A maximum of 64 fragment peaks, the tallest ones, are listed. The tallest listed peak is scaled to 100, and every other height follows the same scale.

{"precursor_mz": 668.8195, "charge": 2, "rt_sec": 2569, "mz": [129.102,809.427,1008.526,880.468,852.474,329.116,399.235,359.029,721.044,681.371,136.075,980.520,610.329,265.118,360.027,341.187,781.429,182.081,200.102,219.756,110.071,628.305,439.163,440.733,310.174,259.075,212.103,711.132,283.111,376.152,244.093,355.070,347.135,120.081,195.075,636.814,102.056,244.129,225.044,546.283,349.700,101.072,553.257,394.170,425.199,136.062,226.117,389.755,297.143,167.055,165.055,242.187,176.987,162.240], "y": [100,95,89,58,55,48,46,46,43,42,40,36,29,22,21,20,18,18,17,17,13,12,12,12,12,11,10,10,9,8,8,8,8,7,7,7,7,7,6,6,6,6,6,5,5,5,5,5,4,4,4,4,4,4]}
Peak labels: {"182.08": "y1+", "329.12": "y2+", "399.24": "b3+", "610.33": "b5+", "681.37": "b6+", "341.19": "b6++", "809.43": "b7+", "880.47": "b8+", "440.73": "b8++", "1008.53": "b9+", "265.12": "y2-CH4SO+", "439.16": "y3-H2O+", "781.43": "a7+", "852.47": "a8+", "980.52": "a9+", "200.10": "AQ internal", "212.10": "PN internal", "347.14": "AQM(ox) internal", "101.07": "Imm-Q", "102.06": "Imm-E", "136.08": "Imm-Y"}
Leading candidate: RLEPNAQAQM(ox)Y
Confidence: 0.99
Alternative assignments: none close
Modifications: oxidation on M10
Formula: C56H89N17O19S
Mass error: +0.2 ppm
Bond coverage: 7 of 10
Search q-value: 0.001
Source protein: AP-2 complex subunit alpha-1 (AP2A1, O95782)
Protein positions: 944-954
Organism: Homo sapiens

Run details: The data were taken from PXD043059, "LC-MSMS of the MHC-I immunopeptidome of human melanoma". The sample was prepared from Homo sapiens. The sample: extract: MHC class I immunoprecipitated peptides. Protease: none. Recorded on orbitrap.